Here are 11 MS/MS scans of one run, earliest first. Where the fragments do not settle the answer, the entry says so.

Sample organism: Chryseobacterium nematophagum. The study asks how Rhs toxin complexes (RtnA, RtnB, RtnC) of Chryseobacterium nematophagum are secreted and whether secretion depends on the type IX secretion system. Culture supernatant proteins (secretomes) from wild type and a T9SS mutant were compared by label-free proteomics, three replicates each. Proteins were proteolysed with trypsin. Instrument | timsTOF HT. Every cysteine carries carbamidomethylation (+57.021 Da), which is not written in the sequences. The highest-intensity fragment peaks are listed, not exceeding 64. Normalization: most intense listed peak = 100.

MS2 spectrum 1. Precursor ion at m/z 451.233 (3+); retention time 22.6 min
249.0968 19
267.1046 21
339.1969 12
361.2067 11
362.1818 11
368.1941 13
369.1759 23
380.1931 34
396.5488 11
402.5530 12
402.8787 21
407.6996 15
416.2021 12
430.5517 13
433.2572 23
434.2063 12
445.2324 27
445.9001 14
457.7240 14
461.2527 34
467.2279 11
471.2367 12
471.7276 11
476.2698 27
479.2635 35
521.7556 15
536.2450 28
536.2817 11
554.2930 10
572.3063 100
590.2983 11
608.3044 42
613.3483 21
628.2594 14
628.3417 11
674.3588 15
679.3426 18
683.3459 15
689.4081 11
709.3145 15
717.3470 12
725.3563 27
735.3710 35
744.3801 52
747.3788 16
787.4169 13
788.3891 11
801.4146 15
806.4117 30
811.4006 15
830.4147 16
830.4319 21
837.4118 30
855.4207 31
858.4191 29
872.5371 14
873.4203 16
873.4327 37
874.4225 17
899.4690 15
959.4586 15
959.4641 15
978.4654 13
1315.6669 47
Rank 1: EHLVEATNT(-18.01)EVK (0.35); or EHLVEATNTE(-18.01)VK (0.25); or another sequence or form (0.40)
Too few site-determining ions to place the modification firmly.
Ions assigned for the first candidate: 249.0968 = b(2)-18, 267.1046 = b(2), 362.1818 = b(3)-18, 380.1931 = b(3), 445.2324 = precursor-18^3, 461.2527 = b(4)-18, 479.2635 = b(4), 554.2930 = y(5)-18, 572.3063 = y(5), 590.2983 = b(5)-18, 608.3044 = b(5), 679.3426 = b(6), 744.3801 = y(7), 855.4207 = y(8)-18, 873.4327 = y(8), 959.4586 = b(9)-18

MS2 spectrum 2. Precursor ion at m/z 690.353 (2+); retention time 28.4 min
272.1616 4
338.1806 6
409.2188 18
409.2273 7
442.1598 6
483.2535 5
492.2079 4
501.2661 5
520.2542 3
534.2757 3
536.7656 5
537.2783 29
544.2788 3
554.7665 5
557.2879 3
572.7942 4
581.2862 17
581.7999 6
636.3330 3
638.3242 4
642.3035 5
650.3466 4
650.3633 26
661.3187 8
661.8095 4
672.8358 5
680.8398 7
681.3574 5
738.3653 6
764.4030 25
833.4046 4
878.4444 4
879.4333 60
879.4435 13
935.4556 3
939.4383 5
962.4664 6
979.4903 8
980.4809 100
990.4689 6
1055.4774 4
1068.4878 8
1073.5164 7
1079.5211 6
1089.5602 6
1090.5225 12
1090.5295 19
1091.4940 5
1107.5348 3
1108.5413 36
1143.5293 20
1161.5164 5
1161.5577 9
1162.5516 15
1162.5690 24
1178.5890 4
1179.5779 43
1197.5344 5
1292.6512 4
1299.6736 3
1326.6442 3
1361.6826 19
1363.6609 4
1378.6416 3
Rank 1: SLAQTN(+0.98)NIQAYR (0.98)
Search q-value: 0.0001
Ions assigned: 272.1616 = b(3), 338.1806 = y(2), 409.2188 = y(3), 483.2535 = b(5)-18, 501.2661 = b(5), 520.2542 = y(4)-17, 537.2783 = y(4), 554.7665 = y(9)^2, 581.2862 = y(10)-18^2, 638.3242 = y(11)-17^2, 650.3633 = y(5), 764.4030 = y(6), 879.4333 = y(7), 962.4664 = y(8)-18, 980.4809 = y(8), 1090.5295 = y(9)-18, 1108.5413 = y(9), 1161.5577 = y(10)-18, 1162.5516 = y(10)-17, 1179.5779 = y(10), 1292.6512 = y(11)

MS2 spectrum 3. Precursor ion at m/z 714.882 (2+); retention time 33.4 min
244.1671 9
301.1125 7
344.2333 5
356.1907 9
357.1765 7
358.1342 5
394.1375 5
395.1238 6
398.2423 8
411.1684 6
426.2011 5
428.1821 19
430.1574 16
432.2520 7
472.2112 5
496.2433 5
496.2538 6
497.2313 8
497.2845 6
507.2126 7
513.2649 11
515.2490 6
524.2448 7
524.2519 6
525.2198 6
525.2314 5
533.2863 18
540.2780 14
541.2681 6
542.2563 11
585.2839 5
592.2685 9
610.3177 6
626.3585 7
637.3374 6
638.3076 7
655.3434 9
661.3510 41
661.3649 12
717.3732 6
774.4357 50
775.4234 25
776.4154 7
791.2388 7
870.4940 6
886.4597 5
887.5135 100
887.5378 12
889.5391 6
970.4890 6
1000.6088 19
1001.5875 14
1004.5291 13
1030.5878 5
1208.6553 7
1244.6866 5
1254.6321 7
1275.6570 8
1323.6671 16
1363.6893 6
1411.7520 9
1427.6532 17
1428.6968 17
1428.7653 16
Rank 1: ANN(+0.98)QIILQTSTPK (0.40); or AN(+0.98)NQIILQTSTPK (0.40); or another sequence or form (0.20)
Too few site-determining ions to place the modification firmly.
Ions assigned for the first candidate: 244.1671 = y(2), 301.1125 = b(3), 357.1765 = internal N(+0.98)QI, 358.1342 = internal NN(+0.98)Q, 411.1684 = b(4)-18, 432.2520 = y(4), 524.2448 = b(5)-18, 525.2314 = b(5)-17, 533.2863 = y(5), 542.2563 = b(5), 637.3374 = b(6)-18, 638.3076 = b(6)-17, 655.3434 = b(6), 661.3510 = y(6), 774.4357 = y(7), 870.4940 = y(8)-17, 887.5135 = y(8), 1000.6088 = y(9), 1428.7653 = precursor

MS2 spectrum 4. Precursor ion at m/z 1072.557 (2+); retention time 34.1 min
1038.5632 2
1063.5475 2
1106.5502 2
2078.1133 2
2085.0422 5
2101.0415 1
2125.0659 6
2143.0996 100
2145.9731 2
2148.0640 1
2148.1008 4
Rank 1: NHLTSLTGTLPNYDNN(+0.98)KLK (0.20); or NHLTSLTGTLPNYDN(+0.98)NKLK (0.20); or NHLTSLTGTLPN(+0.98)YDNNKLK (0.20); or another sequence or form (0.40)
Too few site-determining ions to place the modification firmly.
Ions assigned for the first candidate: 1038.5632 = b(10), 1063.5475 = precursor-18^2, 1106.5502 = y(9)

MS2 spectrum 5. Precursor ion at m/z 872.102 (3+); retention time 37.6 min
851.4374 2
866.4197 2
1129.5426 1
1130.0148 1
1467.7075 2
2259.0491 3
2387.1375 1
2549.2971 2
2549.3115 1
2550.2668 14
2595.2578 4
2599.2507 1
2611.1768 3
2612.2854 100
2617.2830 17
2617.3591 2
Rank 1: NLKN(+0.98)DAVDIYPSQVKDM(+15.99)MTISSK (0.20); or NLKN(+0.98)DAVDIYPSQVKDMM(+15.99)TISSK (0.20); or NLKNDAVDIYPSQVKDM(+15.99)MTISSK via the M+1 peak (0.10); or another sequence or form (0.50)
Ions assigned for the first candidate: 866.4197 = precursor-17^3, 1129.5426 = b(10)-18, 1130.0148 = y(20)^2, 1467.7075 = y(13), 2259.0491 = y(20), 2387.1375 = y(21)

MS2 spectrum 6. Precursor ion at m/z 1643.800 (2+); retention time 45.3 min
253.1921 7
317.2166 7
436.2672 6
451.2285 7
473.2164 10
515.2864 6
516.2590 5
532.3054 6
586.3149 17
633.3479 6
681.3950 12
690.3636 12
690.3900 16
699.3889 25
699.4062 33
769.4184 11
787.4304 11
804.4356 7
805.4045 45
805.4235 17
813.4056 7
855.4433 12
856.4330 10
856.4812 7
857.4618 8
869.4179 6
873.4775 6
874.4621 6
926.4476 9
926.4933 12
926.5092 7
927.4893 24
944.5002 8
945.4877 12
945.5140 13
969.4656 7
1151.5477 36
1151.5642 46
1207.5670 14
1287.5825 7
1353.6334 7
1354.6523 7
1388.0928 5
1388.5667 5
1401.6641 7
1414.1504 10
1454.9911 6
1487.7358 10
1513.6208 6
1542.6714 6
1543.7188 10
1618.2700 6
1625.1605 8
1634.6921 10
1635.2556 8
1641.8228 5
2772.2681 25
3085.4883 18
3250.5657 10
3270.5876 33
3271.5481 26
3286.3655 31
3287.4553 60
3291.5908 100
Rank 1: ISNSIAISSAPNSSAFIDASSN(+0.98)PSYNGTTNIGK (0.50); or ISNSIAISSAPNSSAFIDASSNPSYN(+0.98)GTTNIGK (0.20); or ISNSIAISSAPN(+0.98)SSAFIDASSNPSYNGTTNIGK (0.15); or another sequence or form (0.15)
Too few site-determining ions to place the modification firmly.
Ions assigned for the first candidate: 317.2166 = y(3), 515.2864 = b(5), 532.3054 = y(5), 586.3149 = b(6), 633.3479 = y(6), 681.3950 = b(7)-18, 690.3900 = y(7), 699.4062 = b(7), 769.4184 = b(8)-17, 804.4356 = y(8), 855.4433 = b(9)-18, 856.4330 = b(9)-17, 873.4775 = b(9), 926.4933 = b(10)-18, 927.4893 = b(10)-17, 944.5002 = b(10), 1151.5642 = y(11), 1207.5670 = y(24)^2, 1353.6334 = y(13), 1543.7188 = y(31)^2, 1635.2556 = precursor-17^2, 2772.2681 = y(28)

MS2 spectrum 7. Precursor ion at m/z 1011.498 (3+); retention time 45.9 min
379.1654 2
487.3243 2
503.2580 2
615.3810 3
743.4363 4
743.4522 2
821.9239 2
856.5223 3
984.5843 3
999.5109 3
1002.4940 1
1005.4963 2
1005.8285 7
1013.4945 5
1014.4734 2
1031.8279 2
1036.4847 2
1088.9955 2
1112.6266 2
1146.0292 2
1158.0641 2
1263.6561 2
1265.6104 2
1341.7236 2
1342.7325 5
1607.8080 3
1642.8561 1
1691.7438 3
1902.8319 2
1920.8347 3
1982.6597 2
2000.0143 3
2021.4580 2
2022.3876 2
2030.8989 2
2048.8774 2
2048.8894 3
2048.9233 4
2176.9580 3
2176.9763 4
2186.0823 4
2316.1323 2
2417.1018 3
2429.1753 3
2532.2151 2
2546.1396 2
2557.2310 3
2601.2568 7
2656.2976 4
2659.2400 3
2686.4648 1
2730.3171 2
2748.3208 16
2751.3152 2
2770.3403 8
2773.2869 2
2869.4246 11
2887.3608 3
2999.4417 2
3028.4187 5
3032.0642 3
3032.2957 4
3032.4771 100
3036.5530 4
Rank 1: NGIFATNEWKNDN(+0.98)GQTEQGALQQLNIK (0.80); or NGIFATNEWKNDNGQ(+0.98)TEQGALQQLNIK (0.15)
Too few site-determining ions to place the modification firmly.
Ions assigned for the first candidate: 487.3243 = y(4), 503.2580 = b(5), 615.3810 = y(5), 743.4363 = y(6), 821.9239 = y(15)^2, 856.5223 = y(7), 984.5843 = y(9), 1005.4963 = precursor-18^3, 1005.8285 = precursor-17^3, 1112.6266 = y(10), 1158.0641 = y(20)^2, 1265.6104 = y(22)^2, 1342.7325 = y(12), 1642.8561 = y(15), 1902.8319 = b(17)-18, 1920.8347 = b(17), 2000.0143 = y(18), 2030.8989 = b(18)-18, 2048.8894 = b(18), 2176.9580 = b(20), 2186.0823 = y(19), 2429.1753 = y(21), 2546.1396 = b(23), 2601.2568 = y(23), 2659.2400 = b(24), 2730.3171 = y(24)-18, 2748.3208 = y(24), 2773.2869 = b(25), 3032.4771 = precursor

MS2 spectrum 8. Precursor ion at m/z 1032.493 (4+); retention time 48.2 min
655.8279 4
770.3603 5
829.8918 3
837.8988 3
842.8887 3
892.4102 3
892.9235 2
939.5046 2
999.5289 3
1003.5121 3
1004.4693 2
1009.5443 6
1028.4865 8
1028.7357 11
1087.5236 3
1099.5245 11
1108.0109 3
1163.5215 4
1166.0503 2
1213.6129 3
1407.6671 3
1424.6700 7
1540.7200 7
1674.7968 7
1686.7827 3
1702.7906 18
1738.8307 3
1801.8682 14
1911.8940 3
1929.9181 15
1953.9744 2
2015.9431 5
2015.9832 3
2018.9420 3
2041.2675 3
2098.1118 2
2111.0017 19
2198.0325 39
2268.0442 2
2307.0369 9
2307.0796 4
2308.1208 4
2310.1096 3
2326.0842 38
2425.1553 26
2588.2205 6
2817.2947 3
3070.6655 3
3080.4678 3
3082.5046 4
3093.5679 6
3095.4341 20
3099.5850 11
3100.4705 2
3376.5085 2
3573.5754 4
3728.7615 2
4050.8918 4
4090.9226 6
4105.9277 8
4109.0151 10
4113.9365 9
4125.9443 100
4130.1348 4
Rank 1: EGVIRPVGMEQNN(+0.98)NYVQSGTGYYSYYFPTHDIGITR (0.45); or EGVIRPVGMEQNNN(+0.98)YVQSGTGYYSYYFPTHDIGITR (0.30); or EGVIRPVGMEQ(+0.98)NNNYVQSGTGYYSYYFPTHDIGITR (0.05); or another sequence or form (0.20)
Too few site-determining ions to place the modification firmly.
Ions assigned for the first candidate: 655.8279 = b(12)^2, 770.3603 = b(14)^2, 842.8887 = b(15)-18^2, 892.9235 = b(16)-17^2, 939.5046 = b(9), 1009.5443 = y(9), 1028.4865 = b(19)-18^2, 1099.5245 = y(19)^2, 1108.0109 = b(21)-17^2, 1407.6671 = b(13)-18, 1674.7968 = a(15), 1702.7906 = b(15), 1801.8682 = b(16), 1911.8940 = b(17)-18, 1929.9181 = b(17), 2111.0017 = y(18), 2198.0325 = y(19), 2326.0842 = y(20), 2425.1553 = y(21), 2588.2205 = y(22), 2817.2947 = y(24), 3376.5085 = y(29), 3728.7615 = y(32)

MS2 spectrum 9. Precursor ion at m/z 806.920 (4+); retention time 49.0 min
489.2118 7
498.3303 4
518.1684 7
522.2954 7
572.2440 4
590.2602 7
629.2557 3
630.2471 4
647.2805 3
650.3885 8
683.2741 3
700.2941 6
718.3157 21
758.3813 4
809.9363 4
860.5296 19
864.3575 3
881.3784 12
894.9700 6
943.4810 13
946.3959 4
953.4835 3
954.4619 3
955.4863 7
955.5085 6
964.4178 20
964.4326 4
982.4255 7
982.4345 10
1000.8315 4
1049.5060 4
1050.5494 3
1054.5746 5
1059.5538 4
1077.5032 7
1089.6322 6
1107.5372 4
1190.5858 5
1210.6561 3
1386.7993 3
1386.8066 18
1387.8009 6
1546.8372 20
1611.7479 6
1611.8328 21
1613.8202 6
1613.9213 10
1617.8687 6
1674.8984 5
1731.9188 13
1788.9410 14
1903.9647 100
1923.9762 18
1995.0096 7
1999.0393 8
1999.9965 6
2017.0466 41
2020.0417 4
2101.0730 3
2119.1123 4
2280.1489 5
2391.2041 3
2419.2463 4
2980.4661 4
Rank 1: LIPNNYTGAYTLN(+0.98)GGGACPSLTQPIKFEVK (0.85); or LIPNNYTGAYTLNGGGACPSLTQPIKFEVK via the M+1 peak (0.05)
The extra dalton could be deamidation or an isotope peak.
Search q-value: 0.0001
Ions assigned for the first candidate: 489.2118 = internal PNNY, 522.2954 = y(4), 590.2602 = internal PNNYT, 647.2805 = internal PNNYTG, 650.3885 = y(5), 860.5296 = y(7), 894.9700 = y(17)^2, 943.4810 = y(18)-18^2, 1050.5494 = y(20)-18^2, 1059.5538 = y(20)^2, 1089.6322 = y(9), 1107.5372 = b(10), 1190.5858 = b(11)-18, 1386.7993 = y(12), 1546.8372 = y(13), 1617.8687 = y(14), 1674.8984 = y(15), 1731.9188 = y(16), 1788.9410 = y(17), 1903.9647 = y(18), 1999.0393 = y(19)-18, 2017.0466 = y(19), 2101.0730 = y(20)-17, 2391.2041 = y(23)-18, 2980.4661 = y(28)-18

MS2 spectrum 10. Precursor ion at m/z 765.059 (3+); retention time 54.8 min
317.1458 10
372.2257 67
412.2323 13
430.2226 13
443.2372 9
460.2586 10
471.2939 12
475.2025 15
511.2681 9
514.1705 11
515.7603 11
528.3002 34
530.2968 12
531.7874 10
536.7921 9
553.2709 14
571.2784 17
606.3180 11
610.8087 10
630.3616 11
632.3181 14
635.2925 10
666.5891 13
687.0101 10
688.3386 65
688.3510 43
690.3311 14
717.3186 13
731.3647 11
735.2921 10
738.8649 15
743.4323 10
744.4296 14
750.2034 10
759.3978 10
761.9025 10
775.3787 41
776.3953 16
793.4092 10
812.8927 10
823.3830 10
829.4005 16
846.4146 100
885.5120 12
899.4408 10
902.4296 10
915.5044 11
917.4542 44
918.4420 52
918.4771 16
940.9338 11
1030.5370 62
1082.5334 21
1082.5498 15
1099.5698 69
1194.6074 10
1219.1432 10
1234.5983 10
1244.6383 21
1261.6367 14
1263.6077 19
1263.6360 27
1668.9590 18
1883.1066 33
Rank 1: ITSQVTLN(+0.98)GNAYIAASGCVPQK (0.30); or ITSQVTLNGNAYIAASGCVPQK via the M+1 peak (0.30); or ITSQVTLNGN(+0.98)AYIAASGCVPQK (0.20); or another sequence or form (0.20)
Ions assigned for the first candidate: 317.1458 = internal TSQ, 372.2257 = y(3), 471.2939 = y(4), 743.4323 = b(7), 775.3787 = y(7), 846.4146 = y(8), 899.4408 = y(9)-18, 917.4542 = y(9), 1030.5370 = y(10), 1082.5498 = b(11)-18

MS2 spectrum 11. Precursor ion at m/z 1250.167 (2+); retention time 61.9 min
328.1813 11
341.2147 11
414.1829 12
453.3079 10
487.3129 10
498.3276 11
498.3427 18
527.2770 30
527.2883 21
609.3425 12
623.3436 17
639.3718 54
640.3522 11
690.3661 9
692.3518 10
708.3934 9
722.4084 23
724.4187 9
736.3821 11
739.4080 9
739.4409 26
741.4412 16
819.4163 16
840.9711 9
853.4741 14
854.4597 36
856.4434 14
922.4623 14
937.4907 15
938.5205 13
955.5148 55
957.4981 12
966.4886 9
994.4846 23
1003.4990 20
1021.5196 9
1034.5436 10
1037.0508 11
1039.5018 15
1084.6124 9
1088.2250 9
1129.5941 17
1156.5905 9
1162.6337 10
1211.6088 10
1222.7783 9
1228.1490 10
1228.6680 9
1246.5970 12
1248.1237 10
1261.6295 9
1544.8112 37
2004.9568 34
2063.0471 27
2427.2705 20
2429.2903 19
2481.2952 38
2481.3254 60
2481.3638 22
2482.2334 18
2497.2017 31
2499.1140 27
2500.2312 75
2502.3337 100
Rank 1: LINAN(+0.98)IVDTPLETAITQ(+0.98)TVNGTAK (0.65); or LINAN(+0.98)IVDTPLETAITQTVN(+0.98)GTAK (0.15); or another sequence or form (0.20)
Too few site-determining ions to place the modification firmly.
Ions assigned for the first candidate: 341.2147 = b(3), 527.2770 = b(5), 623.3436 = b(6)-17, 690.3661 = y(7), 722.4084 = b(7)-17, 739.4409 = b(7), 819.4163 = y(8), 854.4597 = b(8), 937.4907 = b(9)-18, 955.5148 = b(9), 1034.5436 = b(10)-18, 1544.8112 = y(15)